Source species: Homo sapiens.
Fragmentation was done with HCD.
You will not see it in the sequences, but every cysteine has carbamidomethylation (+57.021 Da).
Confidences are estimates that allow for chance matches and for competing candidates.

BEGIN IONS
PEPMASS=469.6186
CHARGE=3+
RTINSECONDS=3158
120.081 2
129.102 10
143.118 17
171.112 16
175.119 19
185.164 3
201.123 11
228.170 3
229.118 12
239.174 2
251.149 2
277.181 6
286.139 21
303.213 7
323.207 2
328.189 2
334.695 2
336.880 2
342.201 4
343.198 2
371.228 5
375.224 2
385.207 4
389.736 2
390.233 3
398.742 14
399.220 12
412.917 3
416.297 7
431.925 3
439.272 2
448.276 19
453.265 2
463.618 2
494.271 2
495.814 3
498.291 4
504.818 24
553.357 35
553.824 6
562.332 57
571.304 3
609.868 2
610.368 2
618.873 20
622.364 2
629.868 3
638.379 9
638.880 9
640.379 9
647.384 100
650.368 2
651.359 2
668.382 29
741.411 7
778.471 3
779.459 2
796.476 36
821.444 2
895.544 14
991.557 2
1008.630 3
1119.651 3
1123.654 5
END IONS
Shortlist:
* IGIDLVKDHLKR (almost certain)
PTMs: none
Calculated monoisotopic mass: 1405.8405 Da
Error: -4.7 ppm
Organism: Homo sapiens
Precursor neutral mass: 1405.834 Da
Stretches of unproven order: none
Peak assignments: 647.384 y(11)++, 562.332 y(9)++, 796.476 y(6), 553.357 y(4), 668.382 y(5), 504.818 y(8)++, 286.139 int(GID), 618.873 y(10)++, 175.119 y(1), 448.276 y(7)++, 143.118 a(2), 171.112 b(2), 895.544 y(7), 398.742 y(6)++, 399.220 b(4), 229.118 int(ID), 201.123 int(ID-CO), 638.880 y(11)-H2O++ isotope, 638.379 y(11)-H2O++, 416.297 y(3), 303.213 y(2), 277.181 y(4)++, 553.824 y(9)-NH3++, 371.228 a(4), 1123.654 y(9), 342.201 int(IDL), 431.925 y(11)+++, 412.917 y(10)+++, 1008.630 y(8), 390.233 y(6)-NH3++, 228.170 int(VK), 778.471 y(6)-H2O, 495.814 y(8)-H2O++, 610.368 y(10)-H2O++ isotope, 609.868 y(10)-H2O++, 991.557 b(9), 463.618 prec-H2O+++, 375.224 y(9)+++, 389.736 y(6)-H2O++, 650.368 y(5)-H2O, 328.189 int(DLV), 334.695 y(5)++, 343.198 int(VKD), 651.359 y(5)-NH3, 439.272 y(7)-H2O++, 494.271 int(KDHL), 251.149 int(HL)